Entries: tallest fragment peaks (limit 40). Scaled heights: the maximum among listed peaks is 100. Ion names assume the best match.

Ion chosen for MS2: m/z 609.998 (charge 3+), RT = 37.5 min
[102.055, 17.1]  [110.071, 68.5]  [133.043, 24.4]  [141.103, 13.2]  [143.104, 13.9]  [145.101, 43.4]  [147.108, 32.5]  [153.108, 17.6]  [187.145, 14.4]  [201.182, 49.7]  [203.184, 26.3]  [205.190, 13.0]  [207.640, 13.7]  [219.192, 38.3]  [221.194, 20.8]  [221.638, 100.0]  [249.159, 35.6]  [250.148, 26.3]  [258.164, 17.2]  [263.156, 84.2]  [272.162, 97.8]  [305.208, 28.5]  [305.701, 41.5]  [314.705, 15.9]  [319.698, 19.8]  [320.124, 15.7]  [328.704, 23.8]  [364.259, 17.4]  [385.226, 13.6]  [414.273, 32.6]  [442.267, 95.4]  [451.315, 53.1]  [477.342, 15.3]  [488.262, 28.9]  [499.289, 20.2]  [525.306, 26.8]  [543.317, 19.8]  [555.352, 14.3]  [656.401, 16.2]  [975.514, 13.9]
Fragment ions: y1 +K(+304.21) at 451.315; b1 +(+304.21)-H at 442.267; b1++ at 221.638; b2 +T at 543.317; b2++ at 272.162; b3 +L at 656.401; b3++ at 328.704; b6 +FGD at 975.514; b6++ at 488.262; b2-H2O at 525.306; b2-H2O++ at 263.156; b3-H2O++ at 319.698; a1 at 414.273; internal FGD at 320.124; E immonium at 102.055; H immonium at 110.071; C(cam) immonium at 133.043; intact tag at 305.208
Proposed peptides:
1. (+304.21)-HTLFGDELC(+57.02)K(+304.21): 0.95
Modifications: an iTRAQ 8-plex tag on the N-terminus, carbamidomethylation on C9 and an iTRAQ 8-plex tag on K10
Formula: C67[13C]14H130N20[15N]2O23S
Theoretical neutral mass: 1826.9810 Da
Bonds covered: 5 of 9
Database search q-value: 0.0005
Measured neutral mass: 1826.972 Da
Order not shown by the fragments: F4-D6, E7-C9

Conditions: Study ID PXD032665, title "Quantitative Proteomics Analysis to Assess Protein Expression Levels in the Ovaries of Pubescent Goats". Material from Capra hircus was analysed. Conditions of this sample: strain: Anhui white goat; material: ovary; itraq mix: prepubertal and pubertal ovaries. Proteins were cut into peptides with trypsin. The experiment used Q Exactive HF as its mass spectrometer.